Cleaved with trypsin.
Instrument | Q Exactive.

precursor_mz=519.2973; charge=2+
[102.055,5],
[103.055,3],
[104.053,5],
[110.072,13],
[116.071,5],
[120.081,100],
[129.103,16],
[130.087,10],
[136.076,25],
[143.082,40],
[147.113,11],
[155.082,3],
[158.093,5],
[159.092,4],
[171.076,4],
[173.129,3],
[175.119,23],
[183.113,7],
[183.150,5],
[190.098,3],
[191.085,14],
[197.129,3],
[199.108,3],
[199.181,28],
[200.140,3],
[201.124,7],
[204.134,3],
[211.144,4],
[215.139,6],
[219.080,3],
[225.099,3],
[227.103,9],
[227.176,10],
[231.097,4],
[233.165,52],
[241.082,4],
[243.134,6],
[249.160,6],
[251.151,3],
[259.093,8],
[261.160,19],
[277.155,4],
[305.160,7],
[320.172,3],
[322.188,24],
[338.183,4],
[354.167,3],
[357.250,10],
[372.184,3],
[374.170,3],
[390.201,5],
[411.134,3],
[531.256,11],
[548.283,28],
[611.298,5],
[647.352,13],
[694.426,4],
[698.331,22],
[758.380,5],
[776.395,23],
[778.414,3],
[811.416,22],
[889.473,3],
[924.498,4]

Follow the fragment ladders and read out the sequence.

With a charge of 2+, the precursor at m/z 519.2973 amounts to 1036.580 Da as a neutral molecule.

y ladder (C-terminus first), start = water + proton (19.018):
y1 175.119: +156.101 = R
y ion 611.298: +436.179 = an unresolved gap
y ion 698.331: +87.033 = S
y ion 811.416: +113.085 = L/I
y ion 924.498: +113.082 = L/I
Going from the last y ion to the whole peptide (MH+): 113.09 = L/I

These singly charged ions give only part of the sequence: LLLS{436.179}R. I and L are not distinguished.

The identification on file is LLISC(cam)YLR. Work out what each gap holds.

The gap of 436.179 is C(cam)YL, calculated 436.178.
Total: 1036.574 Da calculated, 1036.580 Da from the precursor.

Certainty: very strong, 98%
Peak annotations: a2 at 199.181 | imm Y at 136.076 | y1 at 175.119 | y6 at 811.416 | y5 at 698.331 | b2 at 227.176 | y1-NH3 at 158.093 | y4 at 611.298 | y7 at 924.498 | int SC(cam)Y at 411.134